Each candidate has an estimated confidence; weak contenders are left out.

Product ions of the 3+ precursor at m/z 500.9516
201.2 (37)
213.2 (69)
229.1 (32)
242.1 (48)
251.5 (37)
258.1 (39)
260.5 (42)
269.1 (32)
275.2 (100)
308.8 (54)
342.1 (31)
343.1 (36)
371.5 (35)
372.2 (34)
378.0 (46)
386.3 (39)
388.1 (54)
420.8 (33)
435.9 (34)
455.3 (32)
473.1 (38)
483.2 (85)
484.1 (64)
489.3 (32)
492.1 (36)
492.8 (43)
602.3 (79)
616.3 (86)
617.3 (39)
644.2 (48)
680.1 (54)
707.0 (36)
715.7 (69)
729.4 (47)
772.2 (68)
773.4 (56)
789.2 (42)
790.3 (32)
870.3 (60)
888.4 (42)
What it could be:
- AADRETQLDLIKK (confidence 99%)
PTMs: none; Elemental formula: C64H113N19O22; Calculated monoisotopic mass: 1499.8308 Da; Share of listed intensity explained: 31%; Cleavages seen: 8 of 12; Source protein: Uric acid degradation bifunctional protein PucL (pucL, O32141); Organism: Bacillus subtilis; Neutral mass: 1499.833 Da; Order not fixed by the main ion series: R4-T6, D9-L10
Fragment matches: y2+ at 275.2 | y3+ at 388.1 | y5+ at 616.3 | y6+ at 729.4 | y11++ at 680.1 | y12++ at 715.7 | b3+ at 258.1 | b6+ at 644.2 | b7+ at 772.2 | y5+ isotope at 617.3

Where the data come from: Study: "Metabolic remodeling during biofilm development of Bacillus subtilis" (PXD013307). This sample is of Bacillus subtilis subsp. subtilis NCIB 3610 = ATCC 6051 = DSM 10 origin. Experimental condition: strain: NCIB 3610; material: pellicle biofilm cells; time: 28 h. The sample was digested using trypsin. The spectra were recorded with HCD fragmentation. Fragment m/z values are accurate only to about 0.5.